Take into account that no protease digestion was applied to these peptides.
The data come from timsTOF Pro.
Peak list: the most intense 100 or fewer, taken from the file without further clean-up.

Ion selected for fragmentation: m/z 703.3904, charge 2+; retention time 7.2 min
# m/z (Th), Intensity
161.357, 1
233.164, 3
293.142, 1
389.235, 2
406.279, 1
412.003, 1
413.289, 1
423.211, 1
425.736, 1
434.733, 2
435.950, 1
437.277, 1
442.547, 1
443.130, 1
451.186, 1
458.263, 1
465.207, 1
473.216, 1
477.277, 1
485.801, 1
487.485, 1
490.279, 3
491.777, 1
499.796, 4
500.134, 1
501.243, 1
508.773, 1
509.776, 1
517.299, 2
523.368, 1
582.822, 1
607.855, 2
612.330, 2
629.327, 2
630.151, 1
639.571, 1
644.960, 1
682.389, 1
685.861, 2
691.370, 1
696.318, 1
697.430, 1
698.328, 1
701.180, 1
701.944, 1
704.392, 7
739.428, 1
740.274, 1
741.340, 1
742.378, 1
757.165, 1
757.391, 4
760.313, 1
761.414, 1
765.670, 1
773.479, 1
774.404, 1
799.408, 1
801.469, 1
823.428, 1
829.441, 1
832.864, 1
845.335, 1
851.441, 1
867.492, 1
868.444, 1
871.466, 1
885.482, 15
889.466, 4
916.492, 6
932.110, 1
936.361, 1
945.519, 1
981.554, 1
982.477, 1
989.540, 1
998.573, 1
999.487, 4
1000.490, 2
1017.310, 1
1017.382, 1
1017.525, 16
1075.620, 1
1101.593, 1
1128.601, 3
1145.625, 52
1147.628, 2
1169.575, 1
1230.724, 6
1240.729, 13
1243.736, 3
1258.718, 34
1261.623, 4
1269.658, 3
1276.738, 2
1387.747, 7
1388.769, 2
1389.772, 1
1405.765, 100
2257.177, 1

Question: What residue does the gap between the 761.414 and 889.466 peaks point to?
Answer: The residue mass of glutamine (Q) is 128.059, which matches the gap of 128.052.

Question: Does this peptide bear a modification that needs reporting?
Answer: No, there is none to report.

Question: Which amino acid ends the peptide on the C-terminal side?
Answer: Glutamate (E).

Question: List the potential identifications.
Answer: FIKQQRDTKLE, 0.99

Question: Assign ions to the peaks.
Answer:
a2: 233.164
y3: 389.235
y4: 490.279
y6: 761.414
b6: 801.469
y7-H2O: 871.466
y7: 889.466
b7: 916.492
y8: 1017.525
b9-NH3: 1128.601
b9: 1145.625
a10: 1230.724
b10: 1258.718
parent: 1405.765

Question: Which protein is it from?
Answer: Glucose-6-phosphate isomerase (Gpi, P06745), residues 548 to 558.

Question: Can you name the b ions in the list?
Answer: b6, b7, b9 and b10.

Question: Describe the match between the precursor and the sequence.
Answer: The calculated m/z equals 703.3935; accordingly, the error equals -4.5 ppm.